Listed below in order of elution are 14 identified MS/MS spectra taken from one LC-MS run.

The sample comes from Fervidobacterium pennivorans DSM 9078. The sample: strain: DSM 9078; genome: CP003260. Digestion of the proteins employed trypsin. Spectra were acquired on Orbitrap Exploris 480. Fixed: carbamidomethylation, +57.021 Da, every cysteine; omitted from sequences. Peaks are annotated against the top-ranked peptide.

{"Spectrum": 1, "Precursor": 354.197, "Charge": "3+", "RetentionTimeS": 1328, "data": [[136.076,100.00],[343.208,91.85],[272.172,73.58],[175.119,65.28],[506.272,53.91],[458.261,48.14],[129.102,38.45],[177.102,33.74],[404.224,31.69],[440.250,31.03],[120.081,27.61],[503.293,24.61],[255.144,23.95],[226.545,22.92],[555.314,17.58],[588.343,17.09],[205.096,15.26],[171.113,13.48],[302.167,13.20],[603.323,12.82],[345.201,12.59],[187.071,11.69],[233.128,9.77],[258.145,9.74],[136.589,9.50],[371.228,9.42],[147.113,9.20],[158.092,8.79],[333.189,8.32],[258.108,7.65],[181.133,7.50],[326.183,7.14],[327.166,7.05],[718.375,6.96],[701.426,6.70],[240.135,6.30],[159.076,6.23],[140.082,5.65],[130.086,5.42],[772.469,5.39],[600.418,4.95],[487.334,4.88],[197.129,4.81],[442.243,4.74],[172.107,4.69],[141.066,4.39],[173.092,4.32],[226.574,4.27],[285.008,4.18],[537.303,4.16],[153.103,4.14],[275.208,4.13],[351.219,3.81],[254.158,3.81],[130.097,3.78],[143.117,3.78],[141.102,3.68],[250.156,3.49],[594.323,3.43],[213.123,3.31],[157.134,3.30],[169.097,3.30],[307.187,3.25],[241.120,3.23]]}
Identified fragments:
136.076: immonium Y
343.208: y3
272.172: y2
175.119: y1
506.272: y4
458.261: b4
440.250: b4-H2O
255.144: y2-NH3
555.314: b5
302.167: y5++
603.323: y5
258.145: b2
136.589: y2++
371.228: b3
158.092: y1-NH3
326.183: y3-NH3
718.375: b6
240.135: b2-H2O
172.107: y3++
537.303: b5-H2O
141.102: int AP-CO
169.097: int AP
241.120: b2-NH3
Peptide: KELSPYAPR (99%)
Elemental formula: C48H77N13O14 | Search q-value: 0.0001 | Species: Fervidobacterium pennivorans

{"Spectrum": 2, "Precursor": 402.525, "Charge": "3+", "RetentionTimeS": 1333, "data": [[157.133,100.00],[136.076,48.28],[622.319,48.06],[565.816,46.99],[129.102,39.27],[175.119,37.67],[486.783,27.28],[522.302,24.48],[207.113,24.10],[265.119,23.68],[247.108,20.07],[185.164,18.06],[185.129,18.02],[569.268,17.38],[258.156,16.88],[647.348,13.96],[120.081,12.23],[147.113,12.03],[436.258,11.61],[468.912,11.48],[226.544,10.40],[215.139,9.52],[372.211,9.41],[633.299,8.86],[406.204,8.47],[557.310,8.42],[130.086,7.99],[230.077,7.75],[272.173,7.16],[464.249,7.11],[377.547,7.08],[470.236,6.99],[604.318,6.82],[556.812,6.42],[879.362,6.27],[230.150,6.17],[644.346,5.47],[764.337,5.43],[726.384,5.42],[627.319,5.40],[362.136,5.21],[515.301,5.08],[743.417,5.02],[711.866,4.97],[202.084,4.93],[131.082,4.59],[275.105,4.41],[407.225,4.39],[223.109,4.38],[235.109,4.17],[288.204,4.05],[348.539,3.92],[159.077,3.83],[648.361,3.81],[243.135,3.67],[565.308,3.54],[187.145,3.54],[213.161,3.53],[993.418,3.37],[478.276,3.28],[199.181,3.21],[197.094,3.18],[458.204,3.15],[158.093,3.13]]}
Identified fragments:
136.076: immonium Y
129.102: y1-H2O
207.113: y3++
185.164: a2
147.113: y1
633.299: y5
130.086: y1-NH3
470.236: y4
879.362: y7
764.337: y6
213.161: b2
993.418: y8
Peptide: LVNDMYGHEK (99%)
Elemental formula: C52H80N14O17S | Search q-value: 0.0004 | Species: Fervidobacterium pennivorans

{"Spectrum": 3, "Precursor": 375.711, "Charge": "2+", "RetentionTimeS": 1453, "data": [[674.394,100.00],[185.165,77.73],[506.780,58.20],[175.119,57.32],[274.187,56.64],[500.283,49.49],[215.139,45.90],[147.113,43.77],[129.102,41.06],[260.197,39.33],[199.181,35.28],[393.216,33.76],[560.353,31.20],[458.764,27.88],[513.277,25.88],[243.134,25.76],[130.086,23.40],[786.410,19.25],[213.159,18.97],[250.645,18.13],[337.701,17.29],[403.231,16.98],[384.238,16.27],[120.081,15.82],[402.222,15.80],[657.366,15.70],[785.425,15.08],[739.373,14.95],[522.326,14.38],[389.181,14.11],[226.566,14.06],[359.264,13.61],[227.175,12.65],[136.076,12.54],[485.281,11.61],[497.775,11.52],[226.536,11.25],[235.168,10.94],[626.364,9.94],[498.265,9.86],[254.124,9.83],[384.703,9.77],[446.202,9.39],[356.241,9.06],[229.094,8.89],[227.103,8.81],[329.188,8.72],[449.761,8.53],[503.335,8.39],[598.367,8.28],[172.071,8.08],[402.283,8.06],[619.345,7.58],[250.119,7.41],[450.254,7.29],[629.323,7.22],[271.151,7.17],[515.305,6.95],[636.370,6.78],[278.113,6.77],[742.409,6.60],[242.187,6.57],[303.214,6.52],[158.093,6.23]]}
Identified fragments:
147.113: y1
129.102: y1-H2O
260.197: y2
130.086: y1-NH3
522.326: y4
359.264: y3
136.076: immonium Y
229.094: b3
619.345: y5-NH3
636.370: y5
242.187: y2-H2O
Peptide: GGNYVLK (90%)
Elemental formula: C34H55N9O10 | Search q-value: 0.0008 | Species: Fervidobacterium pennivorans
Probable second peptide in the scan: INRLEPEVR, 3+, precursor 375.88. Ions: y1 175.119, y2 274.187, b3 384.238, y3 403.231, y4 500.283, b5 626.364, y5 629.323, y6 742.409

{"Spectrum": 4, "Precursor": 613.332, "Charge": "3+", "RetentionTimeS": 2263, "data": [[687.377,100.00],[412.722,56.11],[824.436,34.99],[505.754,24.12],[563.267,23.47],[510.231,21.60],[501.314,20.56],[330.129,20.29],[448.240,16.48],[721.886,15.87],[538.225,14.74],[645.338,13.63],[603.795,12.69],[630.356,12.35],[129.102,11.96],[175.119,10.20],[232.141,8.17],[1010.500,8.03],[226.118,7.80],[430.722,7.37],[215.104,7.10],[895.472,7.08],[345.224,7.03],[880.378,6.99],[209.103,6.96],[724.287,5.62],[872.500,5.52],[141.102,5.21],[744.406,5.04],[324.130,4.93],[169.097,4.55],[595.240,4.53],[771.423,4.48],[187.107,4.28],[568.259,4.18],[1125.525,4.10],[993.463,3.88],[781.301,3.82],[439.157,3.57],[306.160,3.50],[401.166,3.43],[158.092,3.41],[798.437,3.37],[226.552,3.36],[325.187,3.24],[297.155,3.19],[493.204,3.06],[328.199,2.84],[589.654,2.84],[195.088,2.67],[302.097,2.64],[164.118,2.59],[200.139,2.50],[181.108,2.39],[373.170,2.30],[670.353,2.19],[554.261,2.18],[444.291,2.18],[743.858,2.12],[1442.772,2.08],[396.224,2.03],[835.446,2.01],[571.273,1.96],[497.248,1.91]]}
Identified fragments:
721.886: y12++
645.338: y5
175.119: y1
872.500: y7
141.102: a2
744.406: y6
169.097: b2
771.423: y13++
306.160: y2
158.092: y1-NH3
297.155: b3
589.654: y15+++
1442.772: y12
396.224: b4
835.446: y14++
Peptide: APQVPEDTKKVPLEMR (90%)
Elemental formula: C80H136N22O25S | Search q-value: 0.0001 | Species: Fervidobacterium pennivorans

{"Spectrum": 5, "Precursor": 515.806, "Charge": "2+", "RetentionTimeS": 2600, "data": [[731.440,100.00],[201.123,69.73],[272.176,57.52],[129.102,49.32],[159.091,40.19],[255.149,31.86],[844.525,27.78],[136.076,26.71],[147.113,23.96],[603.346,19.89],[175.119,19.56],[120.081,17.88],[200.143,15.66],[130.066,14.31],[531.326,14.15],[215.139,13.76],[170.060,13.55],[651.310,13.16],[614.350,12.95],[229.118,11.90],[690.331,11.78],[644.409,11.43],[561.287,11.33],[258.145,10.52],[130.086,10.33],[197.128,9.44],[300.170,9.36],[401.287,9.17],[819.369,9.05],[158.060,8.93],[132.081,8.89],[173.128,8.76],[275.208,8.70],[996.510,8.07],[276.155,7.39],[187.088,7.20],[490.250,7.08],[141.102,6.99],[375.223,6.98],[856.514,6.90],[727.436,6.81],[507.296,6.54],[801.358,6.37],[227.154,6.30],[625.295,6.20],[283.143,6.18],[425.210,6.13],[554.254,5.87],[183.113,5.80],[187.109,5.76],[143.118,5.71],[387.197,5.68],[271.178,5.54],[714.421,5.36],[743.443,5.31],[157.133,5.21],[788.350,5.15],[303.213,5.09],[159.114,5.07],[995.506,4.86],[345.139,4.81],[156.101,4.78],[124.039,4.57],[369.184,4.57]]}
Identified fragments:
731.440: y6
272.176: a2
129.102: y1-H2O
159.091: immonium W
844.525: y7
147.113: y1
531.326: y4
644.409: y5
130.086: y1-NH3
300.170: b2
507.296: p-NH3++
714.421: y6-NH3
303.213: y2
Peptide: WLSIVERK (99%)
Elemental formula: C48H79N13O12 | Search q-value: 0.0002 | Species: Fervidobacterium pennivorans
Probable second peptide in the scan: KIEVSGLEEADVEK, 3+, precursor 515.94. Ions: y2 276.155, y3 375.223, y4 490.250, y5 561.287, b6 614.350, y6 690.331, b7 727.436, y7 819.369

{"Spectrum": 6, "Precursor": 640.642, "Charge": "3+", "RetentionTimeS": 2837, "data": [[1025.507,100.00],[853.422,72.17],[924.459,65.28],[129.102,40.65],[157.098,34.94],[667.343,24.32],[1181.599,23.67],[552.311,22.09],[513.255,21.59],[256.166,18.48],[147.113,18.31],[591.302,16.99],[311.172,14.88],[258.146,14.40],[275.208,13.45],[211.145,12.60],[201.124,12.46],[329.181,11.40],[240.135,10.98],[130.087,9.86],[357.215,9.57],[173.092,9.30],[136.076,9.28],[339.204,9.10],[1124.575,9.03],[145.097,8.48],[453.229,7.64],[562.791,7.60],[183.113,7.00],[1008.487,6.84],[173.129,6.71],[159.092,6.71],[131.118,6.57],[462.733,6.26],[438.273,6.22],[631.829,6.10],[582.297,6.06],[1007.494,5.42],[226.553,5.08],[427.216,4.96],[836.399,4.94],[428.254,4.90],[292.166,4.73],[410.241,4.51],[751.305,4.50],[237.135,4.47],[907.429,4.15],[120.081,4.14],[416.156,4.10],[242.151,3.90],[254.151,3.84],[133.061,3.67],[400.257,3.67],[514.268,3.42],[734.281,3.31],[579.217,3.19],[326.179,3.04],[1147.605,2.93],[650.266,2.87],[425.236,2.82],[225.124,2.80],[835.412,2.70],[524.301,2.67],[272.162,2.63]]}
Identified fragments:
129.102: y1-H2O
147.113: y1
311.172: b3-H2O
275.208: y2
329.181: b3
130.087: y1-NH3
136.076: immonium Y
120.081: immonium F
242.151: b2
225.124: b2-NH3
Peptide: LQSSYTFEM[Oxidation]ELNGEKK (90%)
Elemental formula: C83H130N20O30S | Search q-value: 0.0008 | Species: Fervidobacterium pennivorans

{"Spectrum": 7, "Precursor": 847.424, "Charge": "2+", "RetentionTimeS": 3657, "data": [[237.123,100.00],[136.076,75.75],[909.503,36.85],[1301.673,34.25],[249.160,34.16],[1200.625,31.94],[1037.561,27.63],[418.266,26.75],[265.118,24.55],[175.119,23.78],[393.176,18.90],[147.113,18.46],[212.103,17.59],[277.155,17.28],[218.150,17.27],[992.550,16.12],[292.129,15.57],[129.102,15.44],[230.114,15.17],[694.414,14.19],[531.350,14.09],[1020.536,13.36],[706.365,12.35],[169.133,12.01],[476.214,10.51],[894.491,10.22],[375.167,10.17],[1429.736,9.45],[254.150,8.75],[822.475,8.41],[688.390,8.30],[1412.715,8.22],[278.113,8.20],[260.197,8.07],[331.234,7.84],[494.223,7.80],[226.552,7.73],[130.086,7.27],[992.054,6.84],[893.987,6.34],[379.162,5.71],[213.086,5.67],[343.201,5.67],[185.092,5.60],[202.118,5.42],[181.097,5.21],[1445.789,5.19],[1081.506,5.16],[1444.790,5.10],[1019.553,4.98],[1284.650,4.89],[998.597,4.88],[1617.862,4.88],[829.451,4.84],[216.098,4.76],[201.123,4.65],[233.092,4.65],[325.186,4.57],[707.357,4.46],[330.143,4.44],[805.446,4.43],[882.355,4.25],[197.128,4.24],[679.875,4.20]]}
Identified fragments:
237.123: a2
136.076: immonium Y
909.503: y8
1301.673: y11
249.160: int YL-CO
1200.625: y10
1037.561: y9
418.266: y4
265.118: b2
393.176: b3
147.113: y1
212.103: int QT-H2O
277.155: int YL
218.150: y2
292.129: int YQ
129.102: y1-H2O
230.114: int QT
694.414: y6
531.350: y5
1020.536: y9-NH3
706.365: y12-H2O++
476.214: b4-H2O
375.167: b3-H2O
1429.736: y12
822.475: y7
1412.715: y12-NH3
331.234: y3
494.223: b4
130.086: y1-NH3
379.162: int YQS
202.118: int QT-CO
1019.553: y9-H2O
1284.650: y11-NH3
216.098: int QS
201.123: y2-NH3
805.446: y7-NH3
Peptide: TYQTYQSQYLSLAK (99%)
Elemental formula: C77H116N18O25 | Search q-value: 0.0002 | Species: Fervidobacterium pennivorans

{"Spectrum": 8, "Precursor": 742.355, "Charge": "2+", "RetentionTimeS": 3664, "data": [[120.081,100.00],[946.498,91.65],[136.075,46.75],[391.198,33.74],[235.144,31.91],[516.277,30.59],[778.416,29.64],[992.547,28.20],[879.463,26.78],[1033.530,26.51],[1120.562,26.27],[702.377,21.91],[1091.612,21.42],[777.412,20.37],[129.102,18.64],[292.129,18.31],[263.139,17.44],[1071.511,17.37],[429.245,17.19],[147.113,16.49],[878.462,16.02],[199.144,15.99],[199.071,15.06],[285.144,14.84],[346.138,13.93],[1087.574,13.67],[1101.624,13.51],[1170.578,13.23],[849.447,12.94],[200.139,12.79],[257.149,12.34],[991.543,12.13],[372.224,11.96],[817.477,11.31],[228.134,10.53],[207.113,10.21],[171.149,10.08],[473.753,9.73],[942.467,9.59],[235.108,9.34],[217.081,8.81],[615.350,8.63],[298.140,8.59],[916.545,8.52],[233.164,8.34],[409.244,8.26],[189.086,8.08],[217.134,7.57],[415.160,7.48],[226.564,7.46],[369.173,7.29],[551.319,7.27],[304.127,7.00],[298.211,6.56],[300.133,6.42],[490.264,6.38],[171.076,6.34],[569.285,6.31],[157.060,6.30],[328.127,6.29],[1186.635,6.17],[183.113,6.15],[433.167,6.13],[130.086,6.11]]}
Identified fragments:
120.081: immonium F
946.498: y9
516.277: y5
1033.530: y10
1120.562: y11
702.377: y7
129.102: y1-H2O
429.245: y4
147.113: y1
199.071: b2-H2O
346.138: b3-H2O
849.447: y8
372.224: y3
207.113: int SF-CO
473.753: y9++
235.108: int SF
217.081: b2
615.350: y6
189.086: a2
433.167: b4-H2O
130.086: y1-NH3
Peptide: ESFSSPFSVSGPQK (99%)
Elemental formula: C66H98N16O23 | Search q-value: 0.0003 | Species: Fervidobacterium pennivorans

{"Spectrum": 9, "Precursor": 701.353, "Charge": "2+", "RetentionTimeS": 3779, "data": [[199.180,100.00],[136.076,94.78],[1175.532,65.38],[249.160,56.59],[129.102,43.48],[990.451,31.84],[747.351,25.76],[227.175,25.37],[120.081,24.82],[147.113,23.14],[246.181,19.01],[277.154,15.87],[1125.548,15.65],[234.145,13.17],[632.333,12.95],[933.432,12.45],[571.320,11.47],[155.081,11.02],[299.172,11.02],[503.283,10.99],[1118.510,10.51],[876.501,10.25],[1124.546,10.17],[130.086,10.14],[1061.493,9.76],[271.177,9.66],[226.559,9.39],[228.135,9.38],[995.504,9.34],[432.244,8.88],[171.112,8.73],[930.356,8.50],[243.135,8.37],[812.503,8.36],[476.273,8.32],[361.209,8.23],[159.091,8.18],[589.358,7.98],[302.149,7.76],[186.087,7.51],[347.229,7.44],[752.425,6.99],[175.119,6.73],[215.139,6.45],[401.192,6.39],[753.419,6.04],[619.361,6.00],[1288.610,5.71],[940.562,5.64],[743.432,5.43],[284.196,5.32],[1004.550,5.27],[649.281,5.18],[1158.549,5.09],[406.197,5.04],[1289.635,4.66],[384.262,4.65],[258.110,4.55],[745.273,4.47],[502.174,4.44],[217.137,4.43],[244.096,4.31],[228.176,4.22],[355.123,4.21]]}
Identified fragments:
199.180: a2
1175.532: y12
129.102: y1-H2O
990.451: y9
747.351: y7
227.175: b2
147.113: y1
246.181: y2
933.432: y8
299.172: int LGGA
503.283: y5
1118.510: y11
130.086: y1-NH3
1061.493: y10
228.135: int LGG
432.244: y4
171.112: int LG
361.209: y3
159.091: immonium W
186.087: int GGA
1288.610: y13
284.196: b3
258.110: int AAD
Peptide: LLGGAGWDEAADVK (99%)
Elemental formula: C62H96N16O21 | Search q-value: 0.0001 | Species: Fervidobacterium pennivorans

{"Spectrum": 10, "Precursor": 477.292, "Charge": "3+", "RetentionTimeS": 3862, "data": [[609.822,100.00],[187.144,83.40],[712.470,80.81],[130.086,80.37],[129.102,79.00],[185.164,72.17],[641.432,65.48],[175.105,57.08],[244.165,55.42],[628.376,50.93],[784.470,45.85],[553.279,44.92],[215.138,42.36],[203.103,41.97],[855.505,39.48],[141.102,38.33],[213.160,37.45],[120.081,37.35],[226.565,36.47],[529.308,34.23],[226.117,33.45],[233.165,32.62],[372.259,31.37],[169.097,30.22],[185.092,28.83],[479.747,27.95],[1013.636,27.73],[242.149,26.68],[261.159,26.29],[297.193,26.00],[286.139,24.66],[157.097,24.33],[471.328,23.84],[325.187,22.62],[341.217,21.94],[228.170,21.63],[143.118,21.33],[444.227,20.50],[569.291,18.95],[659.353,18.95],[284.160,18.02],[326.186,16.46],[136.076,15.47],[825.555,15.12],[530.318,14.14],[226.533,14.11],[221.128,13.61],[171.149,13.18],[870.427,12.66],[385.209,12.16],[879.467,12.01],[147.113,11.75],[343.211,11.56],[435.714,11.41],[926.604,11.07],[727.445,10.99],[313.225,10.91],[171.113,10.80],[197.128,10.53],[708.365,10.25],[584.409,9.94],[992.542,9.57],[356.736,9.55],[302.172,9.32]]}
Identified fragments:
712.470: y7
130.086: y1-NH3
129.102: y1-H2O
641.432: y6
175.105: a2
244.165: y2
203.103: b2
372.259: y3
185.092: b2-H2O
1013.636: y10
242.149: int IAG
286.139: b3-H2O
471.328: y4
341.217: int AGLV
284.160: int TLS-H2O
825.555: y8
147.113: y1
926.604: y9
584.409: y5
356.736: y7++
302.172: int TLS
Peptide: TTTLSTIAGLVKPK (99%)
Elemental formula: C64H116N16O20 | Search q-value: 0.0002 | Species: Fervidobacterium pennivorans

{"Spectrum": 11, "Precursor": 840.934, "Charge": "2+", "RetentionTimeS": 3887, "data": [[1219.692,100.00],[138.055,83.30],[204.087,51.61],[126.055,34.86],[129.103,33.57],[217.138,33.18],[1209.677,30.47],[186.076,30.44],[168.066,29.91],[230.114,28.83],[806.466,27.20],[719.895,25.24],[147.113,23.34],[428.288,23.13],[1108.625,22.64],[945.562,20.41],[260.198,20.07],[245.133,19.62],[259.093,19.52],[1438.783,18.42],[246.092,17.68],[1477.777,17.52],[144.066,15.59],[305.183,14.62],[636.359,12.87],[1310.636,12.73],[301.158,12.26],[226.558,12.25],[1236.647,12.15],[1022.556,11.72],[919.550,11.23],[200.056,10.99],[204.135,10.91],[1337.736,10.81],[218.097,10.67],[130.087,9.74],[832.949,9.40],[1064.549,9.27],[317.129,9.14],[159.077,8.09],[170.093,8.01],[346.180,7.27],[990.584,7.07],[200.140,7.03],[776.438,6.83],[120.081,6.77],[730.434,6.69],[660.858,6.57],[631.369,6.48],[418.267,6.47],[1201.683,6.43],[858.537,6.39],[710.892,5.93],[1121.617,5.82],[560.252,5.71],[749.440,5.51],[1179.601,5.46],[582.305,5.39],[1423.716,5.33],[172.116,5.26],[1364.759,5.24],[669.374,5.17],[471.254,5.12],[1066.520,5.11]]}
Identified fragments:
129.103: y1-H2O
147.113: y1
246.092: b2
305.183: y3
1236.647: y11
1022.556: y9
204.135: y2
218.097: a2
130.087: y1-NH3
317.129: b3
120.081: immonium F
418.267: y4
1121.617: y10
560.252: b5
Peptide: NMAKDVFQESLLTGK (90%)
Elemental formula: C73H121N19O24S | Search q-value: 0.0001 | Species: Fervidobacterium pennivorans

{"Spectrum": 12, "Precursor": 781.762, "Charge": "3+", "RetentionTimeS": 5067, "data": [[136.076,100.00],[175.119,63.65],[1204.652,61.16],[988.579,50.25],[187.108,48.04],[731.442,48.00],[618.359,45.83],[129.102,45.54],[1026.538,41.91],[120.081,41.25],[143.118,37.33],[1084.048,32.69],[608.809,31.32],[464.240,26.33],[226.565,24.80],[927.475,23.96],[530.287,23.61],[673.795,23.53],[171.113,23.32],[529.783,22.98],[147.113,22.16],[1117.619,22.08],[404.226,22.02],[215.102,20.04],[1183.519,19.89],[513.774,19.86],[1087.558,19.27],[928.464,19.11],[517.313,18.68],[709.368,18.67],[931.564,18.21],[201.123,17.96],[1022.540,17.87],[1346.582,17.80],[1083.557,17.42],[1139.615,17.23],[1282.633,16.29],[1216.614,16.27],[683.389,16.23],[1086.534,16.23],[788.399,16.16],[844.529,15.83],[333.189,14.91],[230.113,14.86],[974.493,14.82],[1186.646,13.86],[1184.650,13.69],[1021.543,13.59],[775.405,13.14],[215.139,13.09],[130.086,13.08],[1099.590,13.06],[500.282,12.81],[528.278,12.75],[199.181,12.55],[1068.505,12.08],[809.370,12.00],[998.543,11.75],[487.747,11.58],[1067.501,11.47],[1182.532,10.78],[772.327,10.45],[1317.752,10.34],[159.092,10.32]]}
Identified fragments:
175.119: y1
1204.652: y12
988.579: y10
731.442: y7
618.359: y6
1026.538: b9
143.118: a2
464.240: b8++
927.475: b8
171.113: b2
1117.619: y11
404.226: y4
513.774: b9++
517.313: y5
931.564: y9
201.123: int IS
1139.615: b10
683.389: b6
844.529: y8
333.189: y3
230.113: int ASA
1186.646: y12-H2O
215.139: int LT
500.282: y5-NH3
998.543: a9
1317.752: y13
Peptide: GLELRNPM[Oxidation]VISEGSLLTLASAR (99%)
Elemental formula: C100H175N29O33S | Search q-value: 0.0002 | Species: Fervidobacterium pennivorans

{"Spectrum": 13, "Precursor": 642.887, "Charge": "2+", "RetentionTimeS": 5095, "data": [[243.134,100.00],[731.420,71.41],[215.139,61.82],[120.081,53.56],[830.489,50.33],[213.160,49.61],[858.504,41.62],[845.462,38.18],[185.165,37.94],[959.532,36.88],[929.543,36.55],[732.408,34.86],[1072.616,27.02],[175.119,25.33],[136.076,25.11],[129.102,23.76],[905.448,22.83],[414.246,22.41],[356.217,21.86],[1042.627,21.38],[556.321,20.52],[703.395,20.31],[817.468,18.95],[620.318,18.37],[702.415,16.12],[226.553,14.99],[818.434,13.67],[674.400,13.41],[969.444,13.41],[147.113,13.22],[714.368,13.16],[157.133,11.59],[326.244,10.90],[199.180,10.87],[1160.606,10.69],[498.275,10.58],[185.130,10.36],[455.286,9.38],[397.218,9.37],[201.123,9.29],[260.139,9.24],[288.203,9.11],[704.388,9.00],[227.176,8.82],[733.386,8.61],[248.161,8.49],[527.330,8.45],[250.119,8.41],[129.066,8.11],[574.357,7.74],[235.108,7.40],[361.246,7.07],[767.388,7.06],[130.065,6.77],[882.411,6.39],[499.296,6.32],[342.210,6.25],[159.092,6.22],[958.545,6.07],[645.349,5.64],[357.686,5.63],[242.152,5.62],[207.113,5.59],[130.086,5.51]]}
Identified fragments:
243.134: b2
215.139: a2
830.489: y6
929.543: y7
129.102: y1-H2O
356.217: b3
1042.627: y8
147.113: y1
326.244: int IVL
455.286: b4
159.092: immonium W
130.086: y1-NH3
Peptide: LEIVLRWDLK (90%)
Elemental formula: C61H101N15O15 | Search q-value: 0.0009 | Species: Fervidobacterium pennivorans
Probable second peptide in the scan: NRLNFSLLSDFGGM[Oxidation]IAR, 3+, precursor 643.00. Ions: y1 175.119, b4 498.275, y6 620.318, b5 645.349, y7 767.388, b7 845.462, y8 882.411, b8 958.545, y9 969.444, b10 1160.606

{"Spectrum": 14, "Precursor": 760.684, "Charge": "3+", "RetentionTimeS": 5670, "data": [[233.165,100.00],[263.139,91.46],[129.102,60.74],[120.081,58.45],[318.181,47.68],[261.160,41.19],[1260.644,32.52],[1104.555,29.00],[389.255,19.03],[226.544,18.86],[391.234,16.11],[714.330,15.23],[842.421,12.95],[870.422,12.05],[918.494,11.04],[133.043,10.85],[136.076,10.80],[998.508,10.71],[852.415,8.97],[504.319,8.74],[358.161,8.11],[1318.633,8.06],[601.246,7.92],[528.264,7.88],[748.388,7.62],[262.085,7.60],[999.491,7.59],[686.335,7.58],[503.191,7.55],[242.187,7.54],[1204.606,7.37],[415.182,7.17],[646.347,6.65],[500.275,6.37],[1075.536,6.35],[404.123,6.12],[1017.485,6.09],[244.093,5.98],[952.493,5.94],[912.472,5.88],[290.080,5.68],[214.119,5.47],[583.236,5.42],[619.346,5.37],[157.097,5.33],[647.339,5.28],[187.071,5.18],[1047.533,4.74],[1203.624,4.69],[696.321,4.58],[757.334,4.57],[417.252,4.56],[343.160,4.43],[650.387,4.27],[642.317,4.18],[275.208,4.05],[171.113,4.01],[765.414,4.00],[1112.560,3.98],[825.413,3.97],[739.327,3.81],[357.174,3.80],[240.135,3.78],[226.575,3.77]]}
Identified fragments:
129.102: y1-H2O
120.081: immonium F
133.043: a1
136.076: immonium Y
1318.633: y10
748.388: y6-NH3
262.085: a2
503.191: b4
1075.536: y8
404.123: b3
290.080: b2
650.387: y5
275.208: y2
765.414: y6
Peptide: CENVVSCINEYFDFVEKK (99%)
Elemental formula: C100H150N24O33S2 | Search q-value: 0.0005 | Species: Fervidobacterium pennivorans